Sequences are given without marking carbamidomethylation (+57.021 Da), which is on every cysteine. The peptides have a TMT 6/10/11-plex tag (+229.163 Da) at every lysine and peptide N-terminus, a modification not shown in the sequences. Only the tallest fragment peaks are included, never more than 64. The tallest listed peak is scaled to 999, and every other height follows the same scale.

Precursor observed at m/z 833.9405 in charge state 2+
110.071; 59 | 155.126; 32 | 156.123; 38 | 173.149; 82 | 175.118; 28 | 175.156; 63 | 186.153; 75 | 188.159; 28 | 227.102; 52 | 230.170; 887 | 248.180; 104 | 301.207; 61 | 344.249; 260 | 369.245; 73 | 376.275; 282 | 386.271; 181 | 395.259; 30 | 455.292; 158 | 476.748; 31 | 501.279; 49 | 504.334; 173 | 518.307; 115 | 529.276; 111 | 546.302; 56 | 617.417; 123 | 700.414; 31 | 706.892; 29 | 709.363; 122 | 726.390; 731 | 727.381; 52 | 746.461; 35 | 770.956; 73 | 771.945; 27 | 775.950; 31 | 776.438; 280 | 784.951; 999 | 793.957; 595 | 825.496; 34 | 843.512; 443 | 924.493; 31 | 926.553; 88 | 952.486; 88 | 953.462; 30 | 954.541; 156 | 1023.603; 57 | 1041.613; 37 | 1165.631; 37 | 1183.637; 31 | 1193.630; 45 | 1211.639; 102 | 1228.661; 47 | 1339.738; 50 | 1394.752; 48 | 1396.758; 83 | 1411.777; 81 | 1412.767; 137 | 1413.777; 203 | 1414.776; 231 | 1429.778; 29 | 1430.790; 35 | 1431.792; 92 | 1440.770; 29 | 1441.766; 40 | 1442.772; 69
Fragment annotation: 376.275 y_1 +K; 504.334 y_2 +Q; 617.417 y_3 +I; 746.461 y_4 +E; 843.512 y_5 +P; 386.271 b_1 +R; 546.302 b_2 +C; 825.496 y_5-H2O; 926.553 y_6-H3PO4; 1023.603 y_7-H3PO4; 1183.637 y_8-H3PO4; 529.276 b_2-NH3; 726.390 b_4-H3PO4; 952.486 b_6-H3PO4; 476.748 b_6-H3PO4(2+); 1193.630 b_8-H3PO4; 518.307 a_2; 784.951 prec-H3PO4(2+); 227.102 int. PE; 230.170 tag ion
Hits:
1. RCPT(+79.97)PEIQK (prob. 0.99)
Formula: C63[13C]8H122N17[15N]2O22PS
Theoretical neutral mass: 1665.8679 Da
Explained intensity: 54%
Bonds covered: 7 of 8
Precursor neutral mass: 1665.866 Da

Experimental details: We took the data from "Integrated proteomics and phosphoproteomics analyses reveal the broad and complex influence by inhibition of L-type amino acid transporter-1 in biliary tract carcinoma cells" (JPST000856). The biological source of the sample is Homo sapiens. Conditions of this sample: strain: HuCCT1; material: biliary tract cancer cells; extract: IMAC phosphopeptide enrichment. The digestion used trypsin. Acquisition instrument: Q Exactive.